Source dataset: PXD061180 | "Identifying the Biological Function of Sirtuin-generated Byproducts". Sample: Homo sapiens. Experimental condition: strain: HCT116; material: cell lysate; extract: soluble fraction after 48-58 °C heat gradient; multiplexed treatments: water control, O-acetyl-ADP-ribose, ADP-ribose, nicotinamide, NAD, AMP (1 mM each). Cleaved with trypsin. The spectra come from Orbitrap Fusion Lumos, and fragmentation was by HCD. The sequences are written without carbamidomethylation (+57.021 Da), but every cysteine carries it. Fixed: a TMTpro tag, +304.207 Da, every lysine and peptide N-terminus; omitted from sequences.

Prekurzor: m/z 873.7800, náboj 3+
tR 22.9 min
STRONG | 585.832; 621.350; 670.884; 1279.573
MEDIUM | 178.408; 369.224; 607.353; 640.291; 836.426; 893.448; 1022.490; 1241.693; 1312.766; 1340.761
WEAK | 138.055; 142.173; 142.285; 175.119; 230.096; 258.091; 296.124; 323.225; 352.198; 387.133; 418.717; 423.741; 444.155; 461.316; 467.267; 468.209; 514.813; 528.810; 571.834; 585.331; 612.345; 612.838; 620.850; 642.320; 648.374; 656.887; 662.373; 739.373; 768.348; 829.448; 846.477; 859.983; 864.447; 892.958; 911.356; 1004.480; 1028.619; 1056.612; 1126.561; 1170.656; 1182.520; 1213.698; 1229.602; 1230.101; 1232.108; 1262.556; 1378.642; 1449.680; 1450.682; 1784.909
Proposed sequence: RPGGSSPLNAVPCEGPPGSEPPR (0.99)
Modifications: only the fixed ones
Molecular formula: C105[13C]7H180N32[15N]2O36S
Calculated mass: 2618.3196 Da
Precursor mass error: -0.5 ppm
Intensity explained: 83%
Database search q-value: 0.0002
Assignments: y1+ = 175.119, y3+ = 369.224, y6+ = 642.320, y7+ = 739.373, y8+ = 836.426, y8++ = 418.717, y9+ = 893.448, y10+ = 1022.490, y11+ = 1182.520, y12+ = 1279.573, y12++ = 640.291, y13+ = 1378.642, y14+ = 1449.680, b1+ = 461.316, b6+ = 846.477, b6++ = 423.741, b8+ = 1056.612, b8++ = 528.810, b9+ = 1170.656, b9++ = 585.832, b10+ = 1241.693, b10++ = 621.350, b11+ = 1340.761, b11++ = 670.884, y3-NH3+ = 352.198, y10-H2O+ = 1004.480, y12-NH3+ = 1262.556, b6-NH3+ = 829.448, b10-H2O++ = 612.345, b10-NH3++ = 612.838, b11-NH3++ = 662.373, a8+ = 1028.619, a10+ = 1213.698, a11+ = 1312.766, internal PC-CO = 230.096, internal PC = 258.091, internal PCE = 387.133, internal PCEG = 444.155, internal PPGSE = 468.209, y14+ isotope = 1450.682